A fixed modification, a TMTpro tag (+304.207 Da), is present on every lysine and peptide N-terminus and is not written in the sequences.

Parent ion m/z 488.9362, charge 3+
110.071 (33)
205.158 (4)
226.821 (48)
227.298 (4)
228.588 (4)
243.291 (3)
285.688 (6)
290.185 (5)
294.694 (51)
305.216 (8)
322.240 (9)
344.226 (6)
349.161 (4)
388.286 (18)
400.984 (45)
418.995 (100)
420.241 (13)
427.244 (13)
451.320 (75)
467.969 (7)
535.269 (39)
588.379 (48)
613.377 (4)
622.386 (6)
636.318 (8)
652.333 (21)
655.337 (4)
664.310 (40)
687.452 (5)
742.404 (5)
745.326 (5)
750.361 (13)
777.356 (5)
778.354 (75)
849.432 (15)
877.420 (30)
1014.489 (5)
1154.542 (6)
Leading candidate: DDENVHK
Match probability: 99%
Alternatives: none
Precursor mass error: +0.1 ppm
Cleavages seen: 6 of 6
Specificity: one end was not made by the enzyme
Ion assignments: 451.320 -> y1, 588.379 -> y2, 294.694 -> y2^2+, 687.452 -> y3, 344.226 -> y3^2+, 420.241 -> b1, 535.269 -> b2, 664.310 -> b3, 778.354 -> b4, 877.420 -> b5, 1014.489 -> b6, 636.318 -> a3, 750.361 -> a4, 849.432 -> a5, 110.071 -> Imm-H, 305.216 -> whole tag

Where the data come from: The sample was digested using trypsin. Mass spectrometer: Orbitrap Fusion Lumos.